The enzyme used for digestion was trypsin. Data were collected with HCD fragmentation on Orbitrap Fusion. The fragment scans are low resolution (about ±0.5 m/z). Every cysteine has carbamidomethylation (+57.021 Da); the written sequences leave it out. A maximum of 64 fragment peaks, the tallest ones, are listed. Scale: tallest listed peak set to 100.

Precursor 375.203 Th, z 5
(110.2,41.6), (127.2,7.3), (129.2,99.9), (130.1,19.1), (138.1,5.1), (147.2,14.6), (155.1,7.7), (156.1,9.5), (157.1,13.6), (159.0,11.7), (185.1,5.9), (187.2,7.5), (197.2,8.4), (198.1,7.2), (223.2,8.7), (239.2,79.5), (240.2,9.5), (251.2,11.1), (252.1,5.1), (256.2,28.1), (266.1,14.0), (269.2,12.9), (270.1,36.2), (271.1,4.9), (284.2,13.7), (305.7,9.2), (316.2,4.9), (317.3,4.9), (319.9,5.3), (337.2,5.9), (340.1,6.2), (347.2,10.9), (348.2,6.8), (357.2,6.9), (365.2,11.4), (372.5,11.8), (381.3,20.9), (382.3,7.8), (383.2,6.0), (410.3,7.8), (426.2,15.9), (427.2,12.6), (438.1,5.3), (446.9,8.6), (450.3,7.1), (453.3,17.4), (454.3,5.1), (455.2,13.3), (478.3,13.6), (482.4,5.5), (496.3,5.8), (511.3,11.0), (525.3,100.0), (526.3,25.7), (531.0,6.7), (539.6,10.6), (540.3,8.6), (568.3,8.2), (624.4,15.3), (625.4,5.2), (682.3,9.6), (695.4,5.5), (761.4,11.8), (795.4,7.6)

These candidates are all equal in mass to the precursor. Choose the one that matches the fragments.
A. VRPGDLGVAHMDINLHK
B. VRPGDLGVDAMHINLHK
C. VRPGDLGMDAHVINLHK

Best fit: B
For the b and y ions, the match counts are 14 for A, 19 for B and 14 for C.

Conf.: very high
Ions assigned: 147.2 y1, 284.2 y2, 511.3 y4, 624.4 y5, 761.4 y6, 381.3 y6^2, 256.2 b2, 410.3 b4, 525.3 b5, 319.9 b6^2, 695.4 b7, 455.2 b9^2, 266.1 y2-18, 239.2 b2-17, 539.6 y9^2 or y15^3, 110.2 imm. H, 526.3 b5 M+1, 625.4 y5 M+1